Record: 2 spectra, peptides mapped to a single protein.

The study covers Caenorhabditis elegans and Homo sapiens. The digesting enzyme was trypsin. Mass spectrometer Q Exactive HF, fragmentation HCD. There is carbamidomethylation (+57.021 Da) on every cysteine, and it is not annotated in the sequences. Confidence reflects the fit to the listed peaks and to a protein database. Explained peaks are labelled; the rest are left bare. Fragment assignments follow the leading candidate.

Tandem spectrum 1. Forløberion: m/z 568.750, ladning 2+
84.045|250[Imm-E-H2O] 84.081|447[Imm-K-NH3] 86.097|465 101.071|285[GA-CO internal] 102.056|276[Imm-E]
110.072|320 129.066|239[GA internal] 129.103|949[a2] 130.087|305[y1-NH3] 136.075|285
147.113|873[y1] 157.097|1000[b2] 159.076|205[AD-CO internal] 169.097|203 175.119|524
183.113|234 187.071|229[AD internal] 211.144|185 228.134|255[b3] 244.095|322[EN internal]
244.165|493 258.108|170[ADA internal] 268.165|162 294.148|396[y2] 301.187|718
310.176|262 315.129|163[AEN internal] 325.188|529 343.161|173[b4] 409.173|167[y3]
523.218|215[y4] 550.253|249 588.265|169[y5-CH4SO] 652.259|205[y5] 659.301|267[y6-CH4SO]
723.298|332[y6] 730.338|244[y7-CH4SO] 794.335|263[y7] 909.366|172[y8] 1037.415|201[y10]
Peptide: VGADAAENDM(+15.99)K
Confidence: 99%
Next best: none

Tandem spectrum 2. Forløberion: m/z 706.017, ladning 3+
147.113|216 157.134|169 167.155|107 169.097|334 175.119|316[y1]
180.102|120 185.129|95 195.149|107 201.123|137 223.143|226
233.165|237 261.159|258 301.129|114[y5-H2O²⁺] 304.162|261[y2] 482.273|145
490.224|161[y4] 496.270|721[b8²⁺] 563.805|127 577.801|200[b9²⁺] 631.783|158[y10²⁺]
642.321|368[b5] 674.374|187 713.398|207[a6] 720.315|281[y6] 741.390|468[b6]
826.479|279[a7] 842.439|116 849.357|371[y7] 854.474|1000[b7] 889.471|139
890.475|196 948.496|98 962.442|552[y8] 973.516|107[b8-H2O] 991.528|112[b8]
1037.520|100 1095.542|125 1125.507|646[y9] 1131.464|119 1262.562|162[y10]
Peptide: REIENVLHYLETEGEER
Confidence: 99%
Next best: none

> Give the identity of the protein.
Laminin-like protein lam-2 (lam-2, Q18823, Caenorhabditis elegans).